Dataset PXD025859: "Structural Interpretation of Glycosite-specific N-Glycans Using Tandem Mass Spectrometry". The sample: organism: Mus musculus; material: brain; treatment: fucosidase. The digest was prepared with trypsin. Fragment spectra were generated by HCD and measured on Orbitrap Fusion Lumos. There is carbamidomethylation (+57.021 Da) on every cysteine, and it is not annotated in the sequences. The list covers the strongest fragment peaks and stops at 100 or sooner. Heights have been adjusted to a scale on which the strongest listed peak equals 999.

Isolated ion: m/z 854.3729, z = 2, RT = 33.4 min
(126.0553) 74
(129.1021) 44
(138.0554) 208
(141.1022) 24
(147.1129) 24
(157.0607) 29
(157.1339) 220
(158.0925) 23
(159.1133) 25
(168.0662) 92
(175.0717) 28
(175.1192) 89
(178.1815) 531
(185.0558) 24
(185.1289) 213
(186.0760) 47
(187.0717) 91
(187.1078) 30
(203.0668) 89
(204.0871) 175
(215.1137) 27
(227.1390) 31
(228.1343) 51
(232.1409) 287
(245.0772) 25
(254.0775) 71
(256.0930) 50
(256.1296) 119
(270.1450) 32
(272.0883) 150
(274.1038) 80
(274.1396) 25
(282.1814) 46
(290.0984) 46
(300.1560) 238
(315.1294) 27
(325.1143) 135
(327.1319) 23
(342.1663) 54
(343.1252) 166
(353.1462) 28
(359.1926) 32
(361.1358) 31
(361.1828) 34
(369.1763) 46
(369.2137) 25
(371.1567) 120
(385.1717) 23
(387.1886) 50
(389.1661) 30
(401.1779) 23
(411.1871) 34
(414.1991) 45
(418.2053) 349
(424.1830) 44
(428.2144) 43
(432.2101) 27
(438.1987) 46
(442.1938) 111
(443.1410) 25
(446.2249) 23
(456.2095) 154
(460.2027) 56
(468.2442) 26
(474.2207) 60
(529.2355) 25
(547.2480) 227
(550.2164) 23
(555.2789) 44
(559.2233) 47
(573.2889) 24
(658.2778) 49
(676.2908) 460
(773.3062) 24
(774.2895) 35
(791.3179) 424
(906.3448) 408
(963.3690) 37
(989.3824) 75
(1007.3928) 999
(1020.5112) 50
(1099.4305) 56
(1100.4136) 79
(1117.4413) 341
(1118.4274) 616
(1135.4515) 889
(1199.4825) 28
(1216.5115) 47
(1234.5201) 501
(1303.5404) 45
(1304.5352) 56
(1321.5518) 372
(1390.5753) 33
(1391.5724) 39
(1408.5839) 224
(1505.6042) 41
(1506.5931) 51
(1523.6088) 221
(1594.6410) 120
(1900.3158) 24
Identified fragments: 1007.39 y9, 1135.45 y10, 1118.43 y10-NH3, 1234.52 y11, 676.29 y6, 791.32 y7, 906.34 y8, 1321.55 y12, 418.21 y4, 1117.44 y10-H2O, 232.14 y2, 300.16 b3, 547.25 y5, 1408.58 y13, 1523.61 y14, 157.13 a2, 185.13 b2, 456.21 b5-H2O, 272.09 internal DSS-H2O, 1594.64 y15, 256.13 internal SSV-H2O, 187.07 internal AD, 175.12 y1, 203.07 internal DS, 274.10 internal ADS, 989.38 y9-H2O, 474.22 b5, 1304.54 y12-NH3, 228.13 internal VQ, 1506.59 y14-NH3, 387.19 b4, 256.09 internal ADS-H2O, 658.28 y6-H2O, 559.22 y10-H2O^2, 1216.51 y11-H2O, 369.18 b4-H2O, 290.10 internal DSS, 1303.54 y12-H2O, 555.28 b6-H2O, 1505.60 y14-H2O, 1391.57 y13-H2O+i, 774.29 y7-NH3, 361.18 y3, 1390.58 y13-H2O, 359.19 a4, 361.14 internal ADSS, 389.17 internal DSSV, 187.11 internal SV, 157.06 internal SS-H2O, 175.07 internal SS, 215.11 y2-NH3, 159.11 internal SV-CO, 245.08 internal DE, 274.14 internal SSV, 529.24 y5-H2O, 185.06 internal DS-H2O, 773.31 y7-H2O, 573.29 b6, 446.22 a5, 401.18 y4-NH3, 158.09 y1-NH3
Possible peptides:
  IADSSVQTDDEEGEGR (prob. 99%)
PTMs: none | Theoretical neutral mass: 1706.7231 Da | Share of listed intensity explained: 77% | Bonds covered: 15 of 15 | Source protein: Protein bassoon (Bsn, O88737) | Protein positions: 2588-2603 | Organism: Mus musculus | Precursor neutral mass: 1706.731 Da | Order taken from the database: none